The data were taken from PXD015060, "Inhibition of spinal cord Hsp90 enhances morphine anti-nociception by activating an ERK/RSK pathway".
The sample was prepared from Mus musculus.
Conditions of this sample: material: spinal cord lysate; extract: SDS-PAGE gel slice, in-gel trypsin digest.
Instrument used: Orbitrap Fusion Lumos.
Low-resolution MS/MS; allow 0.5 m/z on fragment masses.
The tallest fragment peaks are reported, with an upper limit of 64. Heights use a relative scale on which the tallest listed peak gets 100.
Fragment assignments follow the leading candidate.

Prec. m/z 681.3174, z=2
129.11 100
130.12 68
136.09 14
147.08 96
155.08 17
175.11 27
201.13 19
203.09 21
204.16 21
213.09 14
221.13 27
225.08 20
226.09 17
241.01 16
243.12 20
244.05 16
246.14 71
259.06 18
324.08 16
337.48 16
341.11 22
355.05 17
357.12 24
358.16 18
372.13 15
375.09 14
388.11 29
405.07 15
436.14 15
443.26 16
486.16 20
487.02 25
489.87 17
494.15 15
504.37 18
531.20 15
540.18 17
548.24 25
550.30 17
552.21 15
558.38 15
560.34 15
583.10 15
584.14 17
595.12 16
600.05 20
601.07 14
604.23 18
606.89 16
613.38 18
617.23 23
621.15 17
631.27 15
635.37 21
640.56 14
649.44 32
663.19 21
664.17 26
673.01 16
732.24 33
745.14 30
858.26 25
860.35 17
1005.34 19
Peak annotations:
129.11 → y1-H2O
147.08 → y1
213.09 → a2
241.01 → b2
246.14 → y2
357.12 → y3-H2O
375.09 → y3
388.11 → b3
486.16 → y4-H2O
617.23 → y5
732.24 → y6
745.14 → b6
858.26 → b7
860.35 → y7
Possible sequences: {"[-17.0265]-QEM[+15.9949]NKDLEEVK": "high"}
Modifications: ammonia loss on the N-terminus and oxidation on M3
Formula: C56H92N14O23S
Theoretical neutral mass: 1360.6180 Da
Protein: Apolipoprotein A-I (Apoa1, Q00623)
Stretches of unproven order: Q1-E2